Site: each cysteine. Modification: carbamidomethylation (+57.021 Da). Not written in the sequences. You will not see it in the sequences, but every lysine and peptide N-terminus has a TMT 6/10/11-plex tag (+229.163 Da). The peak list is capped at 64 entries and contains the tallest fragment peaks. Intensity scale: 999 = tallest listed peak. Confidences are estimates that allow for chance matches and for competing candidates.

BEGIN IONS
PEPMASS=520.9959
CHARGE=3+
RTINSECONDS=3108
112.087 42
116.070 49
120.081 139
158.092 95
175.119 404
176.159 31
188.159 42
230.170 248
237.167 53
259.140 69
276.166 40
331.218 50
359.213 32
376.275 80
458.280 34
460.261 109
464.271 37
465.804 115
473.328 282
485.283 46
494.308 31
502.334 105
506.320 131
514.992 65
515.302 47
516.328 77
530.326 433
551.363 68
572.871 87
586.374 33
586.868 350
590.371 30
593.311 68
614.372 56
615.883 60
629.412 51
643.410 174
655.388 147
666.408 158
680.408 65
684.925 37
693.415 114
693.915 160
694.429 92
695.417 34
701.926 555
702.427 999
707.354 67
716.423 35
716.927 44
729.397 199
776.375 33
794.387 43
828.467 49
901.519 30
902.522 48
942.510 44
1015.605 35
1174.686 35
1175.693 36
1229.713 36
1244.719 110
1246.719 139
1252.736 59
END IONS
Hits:
1. TELKELLTR - 99%
Modifications: only the fixed ones; Monoisotopic mass: 1559.9652 Da; Precursor error: +0.4 ppm; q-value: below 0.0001; Observed mass: 1559.966 Da
Assigned peaks: R-NH3 immonium = 112.087; y1-NH3 = 158.092; y1 = 175.119; tag ion = 230.170; y2-NH3 = 259.140; y2 = 276.166; b1 = 331.218; b2 = 460.261; b4^2+ = 465.804; y4 = 502.334; precursor-H2O^3+ = 514.992; b5^2+ = 530.326; y7^2+ = 551.363; b6^2+ = 586.868; y8^2+ = 615.883; b7^2+ = 643.410; b8-H2O^2+ = 684.925

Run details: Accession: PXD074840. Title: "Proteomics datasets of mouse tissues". Species of origin: Mus musculus. Tissue-resolved proteome and N-glycoproteome atlas of adult male and female C57BL/6N mice across many tissues. Each tissue was analysed as a TMT 11-plex set of five males and five females plus a pooled reference. Digestion enzyme: trypsin. The instrument was Orbitrap Exploris 240, and the fragmentation method was HCD.